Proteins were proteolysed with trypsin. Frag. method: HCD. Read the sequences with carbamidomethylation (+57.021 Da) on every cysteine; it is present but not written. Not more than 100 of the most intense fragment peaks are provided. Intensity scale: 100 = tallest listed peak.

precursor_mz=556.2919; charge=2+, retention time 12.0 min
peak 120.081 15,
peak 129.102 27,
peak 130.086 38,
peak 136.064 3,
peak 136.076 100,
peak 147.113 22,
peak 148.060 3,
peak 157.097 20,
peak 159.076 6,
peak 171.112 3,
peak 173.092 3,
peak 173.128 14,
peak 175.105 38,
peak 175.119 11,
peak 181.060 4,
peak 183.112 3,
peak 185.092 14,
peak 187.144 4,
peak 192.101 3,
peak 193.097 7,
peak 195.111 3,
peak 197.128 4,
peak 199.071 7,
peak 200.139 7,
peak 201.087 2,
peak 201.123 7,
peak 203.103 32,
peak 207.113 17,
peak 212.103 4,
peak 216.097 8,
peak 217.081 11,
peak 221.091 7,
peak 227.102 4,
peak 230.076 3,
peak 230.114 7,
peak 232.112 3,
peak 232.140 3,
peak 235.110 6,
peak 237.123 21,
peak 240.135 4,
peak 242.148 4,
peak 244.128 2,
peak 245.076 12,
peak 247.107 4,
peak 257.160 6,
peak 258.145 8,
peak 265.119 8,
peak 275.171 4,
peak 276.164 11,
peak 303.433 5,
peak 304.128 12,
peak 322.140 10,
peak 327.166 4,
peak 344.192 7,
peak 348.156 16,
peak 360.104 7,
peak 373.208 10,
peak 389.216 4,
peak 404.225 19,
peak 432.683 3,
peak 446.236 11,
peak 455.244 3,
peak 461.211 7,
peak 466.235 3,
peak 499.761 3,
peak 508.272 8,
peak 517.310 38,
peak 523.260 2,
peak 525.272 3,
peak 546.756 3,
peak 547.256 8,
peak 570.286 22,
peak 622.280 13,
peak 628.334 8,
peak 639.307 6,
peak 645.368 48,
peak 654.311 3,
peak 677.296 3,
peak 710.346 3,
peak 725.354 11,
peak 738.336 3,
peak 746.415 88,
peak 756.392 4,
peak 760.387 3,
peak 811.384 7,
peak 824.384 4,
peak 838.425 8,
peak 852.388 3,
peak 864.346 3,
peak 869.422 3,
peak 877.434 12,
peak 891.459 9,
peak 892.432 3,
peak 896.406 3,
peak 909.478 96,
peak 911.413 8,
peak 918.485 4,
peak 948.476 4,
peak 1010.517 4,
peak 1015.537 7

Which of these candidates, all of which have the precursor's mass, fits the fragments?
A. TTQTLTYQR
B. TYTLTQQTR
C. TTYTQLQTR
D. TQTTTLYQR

It's C: TTYTQLQTR. Matched fragment ions of the b and y series: 6 for A, 6 for B, 10 for C and 4 for D.

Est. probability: 0.99
Fragment annotation: 136.076 imm. Y, 175.105 a2, 175.119 y1, 185.092 b2-H2O, 203.103 b2, 212.103 internal TQ-H2O, 230.114 internal TQ, 237.123 internal TY-CO, 242.148 internal QL, 247.107 internal TY-H2O, 265.119 internal TY, 276.164 y2, 348.156 b3-H2O, 404.225 y3, 446.236 y7-H2O(2+), 455.244 y7(2+), 517.310 y4, 645.368 y5, 746.415 y6, 909.478 y7, 1010.517 y8